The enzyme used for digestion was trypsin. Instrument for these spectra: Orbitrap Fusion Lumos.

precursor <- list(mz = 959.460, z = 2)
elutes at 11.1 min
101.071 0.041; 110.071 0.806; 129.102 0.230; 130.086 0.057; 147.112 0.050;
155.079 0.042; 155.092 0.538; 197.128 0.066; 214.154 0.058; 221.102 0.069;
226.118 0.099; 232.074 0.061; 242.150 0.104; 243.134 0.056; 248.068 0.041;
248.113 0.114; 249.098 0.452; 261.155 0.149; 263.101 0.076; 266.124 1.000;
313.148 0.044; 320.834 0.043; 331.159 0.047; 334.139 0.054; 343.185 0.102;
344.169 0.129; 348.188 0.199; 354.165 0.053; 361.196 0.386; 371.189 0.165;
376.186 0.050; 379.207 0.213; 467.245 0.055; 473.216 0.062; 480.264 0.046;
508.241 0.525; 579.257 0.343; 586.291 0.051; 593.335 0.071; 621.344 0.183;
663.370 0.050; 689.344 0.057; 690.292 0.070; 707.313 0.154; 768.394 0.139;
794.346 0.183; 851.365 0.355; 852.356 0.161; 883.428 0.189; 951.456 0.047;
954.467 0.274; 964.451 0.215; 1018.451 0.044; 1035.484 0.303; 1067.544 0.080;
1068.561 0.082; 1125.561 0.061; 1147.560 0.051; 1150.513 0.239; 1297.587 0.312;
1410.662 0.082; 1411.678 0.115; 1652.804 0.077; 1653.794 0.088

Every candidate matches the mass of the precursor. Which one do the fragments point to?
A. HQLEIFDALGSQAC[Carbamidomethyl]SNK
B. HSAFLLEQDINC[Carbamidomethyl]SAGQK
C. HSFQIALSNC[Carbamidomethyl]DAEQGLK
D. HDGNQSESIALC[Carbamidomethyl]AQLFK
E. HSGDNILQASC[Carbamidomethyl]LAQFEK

A, HQLEIFDALGSQAC[Carbamidomethyl]SNK.

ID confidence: firm
Explained peaks:
101.07	Imm-Q
110.07	Imm-H
129.10	y1-H2O
130.09	y1-NH3
147.11	y1
214.15	int(QL-CO)
232.07	int(AC[Carbamidomethyl])
242.15	int(QL)
243.13	int(LE)
248.07	int(C[Carbamidomethyl]S)
248.11	b2-H2O
249.10	b2-NH3
261.16	y2
263.10	int(FD)
266.12	b2
331.16	y3-NH3
334.14	int(FDA)
348.19	y3
361.20	b3-H2O
371.19	int(QLE)
376.19	int(IFD)
379.21	b3
579.26	y5
690.29	y6-NH3
707.31	y6
768.39	b6
794.35	y7
851.37	y8
883.43	b7
954.47	b8
964.45	y9
1018.45	y10-NH3
1035.48	y10
1067.54	b9
1150.51	y11
1297.59	y12
1410.66	y13
1652.80	y15
1653.79	y15 M+1